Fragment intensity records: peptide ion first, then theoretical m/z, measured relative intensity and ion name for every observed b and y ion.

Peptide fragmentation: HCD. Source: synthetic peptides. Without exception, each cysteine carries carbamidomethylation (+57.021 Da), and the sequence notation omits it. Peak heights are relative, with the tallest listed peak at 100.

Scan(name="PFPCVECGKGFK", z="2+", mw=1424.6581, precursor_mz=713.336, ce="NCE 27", peakList={147.113: (1, "y1"), 245.128: (12, "b2"), 351.203: (2, "y3"), 542.749: (2, "y9(2+)"), 591.276: (100, "y10(2+)"), 664.810: (11, "y11(2+)"), 696.350: (3, "y6"), 825.392: (4, "y7"), 924.461: (4, "y8"), 1084.491: (4, "y9"), 1181.544: (29, "y10")})

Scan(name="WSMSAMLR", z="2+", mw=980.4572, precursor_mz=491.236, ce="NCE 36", peakList={175.119: (32, "y1"), 274.119: (11, "b2"), 288.203: (11, "y2"), 419.243: (13, "y3"), 490.281: (19, "y4"), 577.313: (70, "y5"), 708.353: (73, "y6"), 795.385: (100, "y7")})

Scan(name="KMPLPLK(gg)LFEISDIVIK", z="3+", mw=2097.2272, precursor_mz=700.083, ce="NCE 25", peakList={147.113: (12, "y1"), 260.143: (17, "b2"), 260.197: (8, "y2"), 359.265: (4, "y3"), 461.781: (10, "b7(2+)"), 470.280: (26, "b4"), 472.349: (4, "y4"), 518.323: (14, "b8(2+)"), 532.305: (6, "y9(2+)"), 587.376: (5, "y5"), 588.847: (3, "y10(2+)"), 591.857: (18, "b9(2+)"), 656.378: (15, "b10(2+)"), 674.408: (23, "y6"), 680.416: (8, "b6"), 709.916: (6, "y11(2+)"), 712.920: (10, "b11(2+)"), 756.436: (3, "b12(2+)"), 787.492: (29, "y7"), 813.950: (3, "b13(2+)"), 814.985: (43, "y13(2+)"), 870.492: (4, "b14(2+)"), 916.535: (42, "y8"), 920.053: (100, "y15(2+)"), 922.554: (8, "b7"), 976.568: (4, "b16(2+)"), 985.573: (25, "y16(2+)"), 1035.638: (8, "b8"), 1063.603: (32, "y9"), 1176.688: (15, "y10")})

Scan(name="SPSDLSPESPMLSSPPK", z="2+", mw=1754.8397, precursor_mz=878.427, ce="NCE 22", peakList={185.092: (4, "b2"), 244.166: (1, "y2"), 272.124: (3, "b3"), 341.218: (17, "y3"), 387.151: (15, "b4"), 428.250: (5, "y4"), 472.250: (10, "y9(2+)"), 500.235: (37, "b5"), 515.282: (6, "y5"), 585.297: (6, "y11(2+)"), 587.267: (58, "b6"), 628.366: (1, "y6"), 628.813: (2, "y12(2+)"), 786.385: (3, "y15(2+)"), 813.362: (5, "b8"), 834.911: (5, "y16(2+)"), 856.460: (13, "y8"), 900.395: (6, "b9"), 943.492: (9, "y9"), 1072.534: (3, "y10"), 1169.587: (100, "y11"), 1241.572: (3, "b12"), 1256.619: (48, "y12"), 1328.604: (2, "b13"), 1369.703: (6, "y13"), 1415.636: (6, "b14"), 1571.762: (3, "y15")})

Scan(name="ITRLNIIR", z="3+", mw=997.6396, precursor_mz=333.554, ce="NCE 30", peakList={175.119: (17, "y1"), 288.203: (8, "y2"), 371.240: (2, "b3"), 392.761: (9, "y6(2+)"), 401.287: (3, "y3"), 443.285: (100, "y7(2+)"), 515.330: (5, "y4"), 598.367: (9, "b5"), 628.414: (11, "y5"), 711.451: (4, "b6")})

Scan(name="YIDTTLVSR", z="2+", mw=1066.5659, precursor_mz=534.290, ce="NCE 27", peakList={262.151: (3, "y2"), 277.155: (15, "b2"), 361.219: (4, "y3"), 392.182: (5, "b3"), 474.303: (6, "y4"), 575.351: (9, "y5"), 676.399: (14, "y6"), 791.426: (100, "y7"), 904.510: (8, "y8")})

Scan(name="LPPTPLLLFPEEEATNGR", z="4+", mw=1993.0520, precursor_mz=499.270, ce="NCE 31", peakList={175.119: (43, "y1"), 211.144: (57, "b2"), 232.140: (17, "y2"), 409.245: (17, "b4"), 447.231: (22, "y4"), 501.728: (100, "y9(2+)"), 506.297: (48, "b5"), 518.268: (26, "y5"), 575.262: (39, "y10(2+)"), 619.381: (57, "b6"), 647.311: (35, "y6"), 732.465: (39, "b7"), 776.353: (39, "y7"), 905.396: (30, "y8"), 1002.449: (13, "y9")})